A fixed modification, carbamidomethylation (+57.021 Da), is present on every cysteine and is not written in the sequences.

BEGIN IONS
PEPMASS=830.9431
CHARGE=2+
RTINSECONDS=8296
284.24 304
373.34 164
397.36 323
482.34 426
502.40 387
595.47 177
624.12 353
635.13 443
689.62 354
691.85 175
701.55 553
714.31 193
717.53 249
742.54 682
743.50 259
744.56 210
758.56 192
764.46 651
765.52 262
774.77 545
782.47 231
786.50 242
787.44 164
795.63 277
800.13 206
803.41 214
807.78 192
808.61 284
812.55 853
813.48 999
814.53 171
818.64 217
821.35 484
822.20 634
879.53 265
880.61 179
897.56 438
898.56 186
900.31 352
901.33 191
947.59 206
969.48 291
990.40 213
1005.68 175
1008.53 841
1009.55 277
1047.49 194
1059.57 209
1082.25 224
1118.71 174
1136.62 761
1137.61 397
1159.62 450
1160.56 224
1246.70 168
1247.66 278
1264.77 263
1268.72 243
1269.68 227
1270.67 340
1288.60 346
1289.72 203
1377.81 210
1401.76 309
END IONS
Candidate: [+42.0106]-AGLLQKEDFDELLK, probability 99%
Molecular formula: C75H121N17O25
Monoisotopic mass: 1659.8720 Da
Cleavages seen: 10 of 13
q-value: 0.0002
Residues whose order the peaks leave open: G2-L3, F9-D10, L13-K14
Peak assignments: 373.34 y3 | 502.40 y4 | 764.46 y6 | 879.53 y7 | 1008.53 y8 | 1136.62 y9 | 1264.77 y10 | 1377.81 y11 | 689.62 y11++ | 774.77 y13++ | 284.24 b3 | 397.36 b4 | 782.47 b7 | 897.56 b8 | 1159.62 b10 | 1288.60 b11 | 1401.76 b12 | 701.55 b12++ | 1246.70 y10-H2O | 1247.66 y10-NH3 | 1270.67 b11-H2O | 822.20 parent-H2O++ | 765.52 y6 M+1 | 880.61 y7 M+1 | 898.56 b8 M+1 | 1009.55 y8 M+1 | 1137.61 y9 M+1 | 1160.56 b10 M+1 | 1289.72 b11 M+1

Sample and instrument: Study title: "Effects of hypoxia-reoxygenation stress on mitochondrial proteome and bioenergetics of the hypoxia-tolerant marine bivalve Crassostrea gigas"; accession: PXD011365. The sample originates from Magallana gigas. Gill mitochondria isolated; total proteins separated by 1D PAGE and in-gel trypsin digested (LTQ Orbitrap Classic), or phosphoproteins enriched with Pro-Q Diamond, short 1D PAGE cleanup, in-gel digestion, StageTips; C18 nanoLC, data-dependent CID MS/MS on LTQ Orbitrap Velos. Cleavage enzyme: trypsin. The peptide ions were fragmented by CID. Fragment tolerance: 0.5 m/z.